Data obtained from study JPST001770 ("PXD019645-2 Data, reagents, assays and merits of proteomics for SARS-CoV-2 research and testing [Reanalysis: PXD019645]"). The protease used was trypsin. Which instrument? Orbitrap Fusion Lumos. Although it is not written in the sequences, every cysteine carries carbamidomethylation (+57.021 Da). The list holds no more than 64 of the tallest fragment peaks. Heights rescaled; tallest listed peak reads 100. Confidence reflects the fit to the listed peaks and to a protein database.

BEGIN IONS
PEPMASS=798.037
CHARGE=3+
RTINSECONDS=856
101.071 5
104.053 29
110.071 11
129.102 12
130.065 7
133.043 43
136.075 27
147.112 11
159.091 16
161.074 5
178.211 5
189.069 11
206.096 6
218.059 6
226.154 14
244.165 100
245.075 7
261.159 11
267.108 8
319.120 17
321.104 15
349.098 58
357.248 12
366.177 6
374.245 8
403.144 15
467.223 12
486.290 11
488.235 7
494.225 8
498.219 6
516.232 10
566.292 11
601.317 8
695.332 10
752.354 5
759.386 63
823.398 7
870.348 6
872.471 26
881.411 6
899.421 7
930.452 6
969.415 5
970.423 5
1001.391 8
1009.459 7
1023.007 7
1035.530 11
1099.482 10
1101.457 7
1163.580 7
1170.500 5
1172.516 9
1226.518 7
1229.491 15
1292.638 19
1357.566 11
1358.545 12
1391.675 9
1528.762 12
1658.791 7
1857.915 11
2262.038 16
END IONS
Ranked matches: {"MGCWSIEHVEQYLGTDELPK": "secure, 99%"}
Chemical formula: C105H158N26O34S2
Monoisotopic mass: 2391.0875 Da
Intensity explained: 72%
Backbone bonds with an ion: 15 of 19
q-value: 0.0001
Fragment ions: 101.071 imm Q; 104.053 imm M; 110.071 imm H; 129.102 y1-18; 133.043 imm C(cam); 136.075 imm Y; 147.112 y1; 159.091 imm W; 161.074 a2; 189.069 b2; 218.059 internal-GC; 226.154 y2-18; 244.165 y2; 245.075 internal-DE; 267.108 internal-EH; 321.104 a3; 349.098 b3; 357.248 y3; 366.177 internal-EHV; 403.144 internal-GTDE; 467.223 internal-SIEH; 486.290 y4; 601.317 y5; 759.386 y7; 872.471 y8; 1001.391 b8; 1035.530 y9; 1163.580 y10; 1229.491 b10; 1292.638 y11; 1357.566 b11; 1528.762 y13; 1857.915 y16